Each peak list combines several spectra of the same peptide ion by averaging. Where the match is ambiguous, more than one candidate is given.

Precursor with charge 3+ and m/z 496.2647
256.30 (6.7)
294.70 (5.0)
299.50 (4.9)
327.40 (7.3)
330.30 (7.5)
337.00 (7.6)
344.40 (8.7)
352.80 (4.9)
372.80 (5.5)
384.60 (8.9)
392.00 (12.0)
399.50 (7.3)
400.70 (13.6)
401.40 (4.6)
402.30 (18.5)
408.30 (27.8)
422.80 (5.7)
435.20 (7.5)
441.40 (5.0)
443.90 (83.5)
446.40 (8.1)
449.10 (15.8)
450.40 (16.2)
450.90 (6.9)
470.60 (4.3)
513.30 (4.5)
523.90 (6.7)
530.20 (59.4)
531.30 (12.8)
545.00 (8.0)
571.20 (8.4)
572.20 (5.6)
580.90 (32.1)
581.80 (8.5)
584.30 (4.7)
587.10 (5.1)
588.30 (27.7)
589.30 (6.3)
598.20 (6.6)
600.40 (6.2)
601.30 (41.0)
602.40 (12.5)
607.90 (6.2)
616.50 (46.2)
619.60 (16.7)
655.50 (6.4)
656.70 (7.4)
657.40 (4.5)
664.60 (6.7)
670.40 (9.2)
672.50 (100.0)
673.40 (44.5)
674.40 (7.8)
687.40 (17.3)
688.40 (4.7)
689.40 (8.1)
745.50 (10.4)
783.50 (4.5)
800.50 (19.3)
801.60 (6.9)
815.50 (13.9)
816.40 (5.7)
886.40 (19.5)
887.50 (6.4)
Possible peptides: {"AALANM(ox)VQAAQNLR": 0.99}
Modified residues: oxidation on M6
Elemental formula: C61H107N21O20S
Theoretical neutral mass: 1485.7722 Da
Explained intensity: 74%
Cleavages seen: 10 of 13
Protein: 5-methyltetrahydropteroyltriglutamate--homocysteine methyltransferase (metE, P25665)
Position in protein: 738-751
Organism: Escherichia coli
Identified fragments:
672.50 y6
443.90 b9^2
530.20 y4
616.50 y11^2
673.40 y6 isotope
601.30 y5
580.90 y10^2
408.30 b8^2
588.30 b6
886.40 b9
800.50 y7
402.30 y3
687.40 b7
450.40 y8^2
815.50 b8
400.70 y7^2
531.30 y4 isotope
602.40 y5 isotope
670.40 b7-NH3
344.40 b7^2
571.20 b6-NH3
801.60 y7 isotope
256.30 b3
523.90 y9^2
887.50 b9 isotope
589.30 b6 isotope
600.40 b12^2
816.40 b8 isotope
688.40 b7 isotope
513.30 y4-NH3
783.50 y7-NH3

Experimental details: In terms of species, the sample is from Escherichia coli. MS2 fragmentation method: CID. Low-resolution MS/MS; allow 0.5 m/z on fragment masses.